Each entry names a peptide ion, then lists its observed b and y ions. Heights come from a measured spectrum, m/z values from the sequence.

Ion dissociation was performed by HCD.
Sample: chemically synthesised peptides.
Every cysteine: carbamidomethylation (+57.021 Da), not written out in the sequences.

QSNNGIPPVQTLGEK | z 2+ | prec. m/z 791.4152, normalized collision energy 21
147.1128 1 y1
216.0979 1 b2
330.1408 1 b3
444.1837 1 b4
484.7742 3 y9^2
501.2052 1 b5
614.2892 25 b6
675.3672 1 y6
968.5411 100 y9
1138.6466 3 y11

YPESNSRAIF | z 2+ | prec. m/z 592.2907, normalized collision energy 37
166.0863 11 y1
261.1234 10 b2
279.1703 1 y2
390.1660 3 b3
417.6907 2 b7^2
453.2092 1 b8^2
506.3085 3 y4
510.7591 17 y9^2
593.3406 9 y5
707.3835 14 y6
794.4155 89 y7
834.3741 2 b7
923.4581 100 y8
1020.5109 39 y9

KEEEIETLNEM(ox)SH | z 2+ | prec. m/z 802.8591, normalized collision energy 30
156.0768 100 y1
243.1088 60 y2
258.1448 24 b2
387.1874 23 b3
390.1442 28 y3
516.2300 23 b4
519.1868 18 y4
608.2906 4 b10^2
629.3141 38 b5
633.2297 41 y5
674.2903 1 y11^2
746.3138 24 y6
758.3567 25 b6
847.3615 40 y7
859.4044 12 b7
972.4884 16 b8
976.4041 38 y8
1086.5314 7 b9
1089.4882 19 y9
1215.5740 7 b10
1218.5306 9 y10
1347.5732 8 y11
1362.6094 2 b11
1449.6414 1 b12
1476.6158 1 y12

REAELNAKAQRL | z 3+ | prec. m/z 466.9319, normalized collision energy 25
308.2005 23 y5^2
343.7190 13 y6^2
357.1825 9 b6^2
357.1881 9 b3
400.7405 15 y7^2
416.2616 17 y3
457.2825 57 y8^2
486.2307 73 b4
487.2987 100 y4
492.2671 8 b9^2
599.3148 34 b5
615.3937 41 y5
686.4308 20 y6
713.3577 40 b6
784.3948 42 b7

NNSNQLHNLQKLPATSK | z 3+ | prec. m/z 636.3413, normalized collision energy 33
147.1128 11 y1
229.0931 29 b2
234.1448 15 y2
316.1252 8 b3
335.1925 15 y3
406.2296 5 y4
430.1681 1 b4
503.2824 100 y5
518.2520 1 b9^2
550.3271 9 y10^2
558.2267 1 b5
616.3665 29 y6
618.8566 31 y11^2
675.3986 19 y12^2
739.4279 9 y13^2
744.4614 21 y7
796.4493 22 y14^2
808.3696 3 b7
839.9654 36 y15^2
872.5200 9 y8
896.9869 8 y16^2
985.6041 8 y9
1035.4966 3 b9
1099.6470 12 y10
1163.5552 2 b10
1236.7059 6 y11
1349.7899 1 y12

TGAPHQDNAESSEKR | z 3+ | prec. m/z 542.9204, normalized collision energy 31
159.0764 42 b2
175.1190 16 y1
230.1135 21 b3
303.2139 12 y2
303.6639 18 y5^2
403.7038 12 y7^2
411.1805 14 b8^2
582.2680 18 y10^2
606.3206 57 y5
650.7974 33 y11^2
699.3239 100 y12^2
735.3632 27 y6
763.3531 21 y14^2
821.3536 13 b8

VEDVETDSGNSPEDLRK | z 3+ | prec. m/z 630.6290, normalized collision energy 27
147.1128 1 y1
229.1183 35 b2
303.2139 1 y2
344.1452 24 b3
379.2138 4 y6^2
416.2980 4 y3
422.7298 2 y7^2
443.2137 4 b4
479.7513 1 y8^2
508.2620 2 y9^2
531.3250 2 y4
551.7780 8 y10^2
572.2562 2 b5
609.2914 7 y11^2
659.8153 25 y12^2
724.3366 41 y13^2
757.4203 9 y6
773.8708 20 y14^2
788.3309 1 b7
831.3843 100 y15^2
844.4523 6 y7
895.9056 30 y16^2
958.4952 1 y8
1015.5167 2 y9
1102.5487 3 y10
1217.5757 1 y11
1318.6233 1 y12
1447.6659 1 y13

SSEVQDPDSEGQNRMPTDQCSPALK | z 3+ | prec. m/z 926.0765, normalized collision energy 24
304.1139 27 b3
403.1823 25 b4
531.2409 6 b5
646.2679 9 b6
851.9036 7 y15^2
959.9409 10 y17^2
1017.4544 9 y18^2
1065.9808 100 y19^2
1123.4943 51 y20^2
1187.5236 43 y21^2
1237.0577 13 y22^2

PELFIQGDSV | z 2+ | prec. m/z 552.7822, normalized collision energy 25
118.0863 33 y1
205.1183 100 y2
227.1026 34 b2
340.1867 61 b3
377.1667 14 y4
487.2551 89 b4
505.2253 48 y5
600.3392 75 b5
618.3093 8 y6
728.3978 85 b6
785.4192 7 b7
900.4462 58 b8
987.4782 23 b9

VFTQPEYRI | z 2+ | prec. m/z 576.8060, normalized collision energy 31
247.1441 22 b2
288.2030 2 y2
339.1845 5 y5^2
348.1918 4 b3
451.2664 11 y3
677.3617 100 y5
805.4203 15 y6
906.4680 51 y7
1053.5364 7 y8

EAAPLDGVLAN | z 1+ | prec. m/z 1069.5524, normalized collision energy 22
473.2718 7 y5
482.2609 13 b5
588.2988 9 y6
597.2878 11 b6
654.3093 4 b7
753.3777 85 b8
798.4356 85 y8
866.4618 75 b9
869.4727 24 y9
937.4989 100 b10

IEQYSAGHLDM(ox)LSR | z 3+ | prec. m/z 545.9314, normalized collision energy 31
175.1190 37 y1
243.1339 92 b2
262.1510 20 y2
371.1925 22 b3
375.2350 5 y3
444.2238 19 y7^2
472.7346 37 y8^2
508.2531 40 y9^2
551.7691 84 y10^2
633.3008 100 y11^2
637.2974 30 y5
697.3301 50 y12^2
750.3815 28 y6
887.4404 14 y7
944.4619 25 y8
1015.4990 9 y9
1102.5310 15 y10
1265.5942 8 y11

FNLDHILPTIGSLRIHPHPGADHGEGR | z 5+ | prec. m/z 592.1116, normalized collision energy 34
175.1190 6 y1
181.0951 4 y3^2
232.1404 12 y2
262.1186 21 b2
278.1353 9 y5^2
299.1387 4 y9^3
314.1479 5 b5^2
335.6488 2 y6^2
344.8250 3 y10^3
361.1830 3 y3
370.6899 3 b6^2
371.1674 4 y7^2
375.2027 1 b3
377.1760 14 y11^3
399.6781 9 y8^2
418.2045 21 y4
448.2045 100 y9^2
475.7584 2 b8^2
490.2296 2 b4
516.7339 3 y10^2
550.2853 2 y15^3
555.2634 25 y5
565.2603 9 y11^2
579.2960 3 y16^3
582.8242 2 b10^2
598.3032 20 y17^3
627.2885 19 b5
635.9979 11 y18^3
669.6804 15 y19^3
688.0497 2 b18^3
702.0314 31 y20^3
739.7260 8 y21^3
740.3726 21 b6
789.4435 2 b14^2
798.3489 7 y8
801.4291 4 b22^3
853.4567 10 b7
895.4017 30 y9
896.9511 4 y17^2
914.5151 8 b16^2
953.4932 3 y18^2
1004.0170 2 y19^2
1031.5709 2 b18^2
1051.5571 1 b9
1052.5433 3 y20^2